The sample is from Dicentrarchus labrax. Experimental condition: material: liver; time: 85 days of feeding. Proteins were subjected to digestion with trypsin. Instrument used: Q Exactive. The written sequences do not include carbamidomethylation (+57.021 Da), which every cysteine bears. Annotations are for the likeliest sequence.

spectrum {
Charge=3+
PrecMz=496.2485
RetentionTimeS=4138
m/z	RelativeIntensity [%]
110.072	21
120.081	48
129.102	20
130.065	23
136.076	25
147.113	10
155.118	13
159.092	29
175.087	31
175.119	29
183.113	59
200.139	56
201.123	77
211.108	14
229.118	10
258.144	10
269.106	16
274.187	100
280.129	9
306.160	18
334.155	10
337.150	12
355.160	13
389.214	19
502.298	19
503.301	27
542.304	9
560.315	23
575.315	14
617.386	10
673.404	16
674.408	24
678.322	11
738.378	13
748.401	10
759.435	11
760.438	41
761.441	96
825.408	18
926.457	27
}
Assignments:
- y1 +K, 147.11
- y5, 575.32
- y6 +Y, 738.38
- y7 +S, 825.41
- y8 +T, 926.46
- y1-H2O, 129.10
- b2-NH3, 211.11
- a2, 200.14
- Imm-F, 120.08
- Imm-Y, 136.08
- Imm-W, 159.09
Match: NLFWTSYDANKK
Estimated confidence: 90%
Elemental formula: C69H99N17O20 | Error: -1.0 ppm | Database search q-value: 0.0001 | Order not shown by the fragments: N1-W4, D8-K11